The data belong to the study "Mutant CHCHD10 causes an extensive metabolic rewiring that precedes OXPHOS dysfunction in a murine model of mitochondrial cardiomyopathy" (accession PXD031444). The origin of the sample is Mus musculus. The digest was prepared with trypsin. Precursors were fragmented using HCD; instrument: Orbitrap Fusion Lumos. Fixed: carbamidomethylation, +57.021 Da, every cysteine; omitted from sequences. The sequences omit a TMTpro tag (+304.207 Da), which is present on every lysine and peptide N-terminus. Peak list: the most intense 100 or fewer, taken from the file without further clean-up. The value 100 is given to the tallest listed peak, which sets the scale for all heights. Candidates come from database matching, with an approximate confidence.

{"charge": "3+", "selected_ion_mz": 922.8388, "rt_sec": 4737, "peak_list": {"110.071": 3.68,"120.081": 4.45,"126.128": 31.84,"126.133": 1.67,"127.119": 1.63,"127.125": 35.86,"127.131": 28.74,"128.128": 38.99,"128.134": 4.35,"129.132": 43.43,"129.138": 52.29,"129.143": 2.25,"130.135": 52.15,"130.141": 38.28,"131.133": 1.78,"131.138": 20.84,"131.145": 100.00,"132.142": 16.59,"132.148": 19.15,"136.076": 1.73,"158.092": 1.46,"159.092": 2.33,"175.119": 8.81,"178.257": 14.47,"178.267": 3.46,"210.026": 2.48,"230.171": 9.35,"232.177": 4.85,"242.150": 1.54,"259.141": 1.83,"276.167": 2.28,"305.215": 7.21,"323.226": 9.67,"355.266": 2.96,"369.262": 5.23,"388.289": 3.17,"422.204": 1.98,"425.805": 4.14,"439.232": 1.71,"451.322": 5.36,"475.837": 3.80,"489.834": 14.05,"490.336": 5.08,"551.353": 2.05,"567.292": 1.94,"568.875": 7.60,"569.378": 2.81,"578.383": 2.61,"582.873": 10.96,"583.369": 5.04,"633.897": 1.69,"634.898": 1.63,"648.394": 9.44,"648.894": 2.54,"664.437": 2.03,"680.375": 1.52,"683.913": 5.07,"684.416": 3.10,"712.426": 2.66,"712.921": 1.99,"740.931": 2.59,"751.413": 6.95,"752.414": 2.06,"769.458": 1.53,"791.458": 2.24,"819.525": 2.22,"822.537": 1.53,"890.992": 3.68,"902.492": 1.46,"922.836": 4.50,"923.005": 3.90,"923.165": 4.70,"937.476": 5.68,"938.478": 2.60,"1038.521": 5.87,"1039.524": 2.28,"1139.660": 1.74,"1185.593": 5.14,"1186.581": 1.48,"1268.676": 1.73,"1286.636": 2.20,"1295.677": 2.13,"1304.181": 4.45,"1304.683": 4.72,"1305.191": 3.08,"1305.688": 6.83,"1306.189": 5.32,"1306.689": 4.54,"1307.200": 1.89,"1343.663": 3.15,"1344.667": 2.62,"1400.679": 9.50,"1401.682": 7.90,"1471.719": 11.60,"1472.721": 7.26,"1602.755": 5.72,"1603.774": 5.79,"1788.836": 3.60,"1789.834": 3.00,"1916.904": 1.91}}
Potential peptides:
1) KLQWMAGGTFTGEALQYTR (99%)
Mods: only the fixed ones; Theoretical neutral mass: 2765.4820 Da; Share of listed intensity explained: 83%; Cleavages seen: 17 of 18; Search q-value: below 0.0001; Protein: Collagen alpha-1(VI) chain (Col6a1, Q04857); Position in protein: 692-710; Protein's organism: Mus musculus; Precursor neutral mass: 2765.495 Da; Order not shown by the fragments: G12-E13
Marked peaks: 120.081 is Imm-F, 126.128 is reporter ion, 126.133 is reporter ion, 127.119 is reporter ion, 127.125 is reporter ion, 127.131 is reporter ion, 128.128 is reporter ion, 128.134 is reporter ion, 129.132 is reporter ion, 129.138 is reporter ion, 129.143 is reporter ion, 130.135 is reporter ion, 130.141 is reporter ion, 131.133 is reporter ion, 131.138 is reporter ion, 131.145 is reporter ion, 132.142 is reporter ion, 132.148 is reporter ion, 136.076 is Imm-Y, 158.092 is y1-17, 159.092 is Imm-W, 175.119 is y1, 242.150 is internal LQ, 259.141 is y2-17, 276.167 is y2, 305.215 is intact tag, 369.262 is b1^2, 422.204 is y3-17, 425.805 is b2^2, 439.232 is y3, 489.834 is b3^2, 490.336 is b3^2 iso1, 567.292 is y4, 582.873 is b4^2, 648.394 is b5^2, 648.894 is b5^2 iso1, 680.375 is y5, 683.913 is b6^2, 684.416 is b6^2 iso1, 712.426 is b7^2, 712.921 is b7^2 iso1, 740.931 is b8^2, 751.413 is y6, 752.414 is y6 iso1, 791.458 is b9^2, 922.836 is p^3, 923.165 is p^3 iso1, 937.476 is y8, 938.478 is y8 iso1, 1038.521 is y9, 1039.524 is y9 iso1, 1185.593 is y10, 1286.636 is y11, 1343.663 is y12, 1344.667 is y12 iso1, 1400.679 is y13, 1401.682 is y13 iso1, 1471.719 is y14, 1472.721 is y14 iso1, 1602.755 is y15, 1788.836 is y16, 1789.834 is y16 iso1, 1916.904 is y17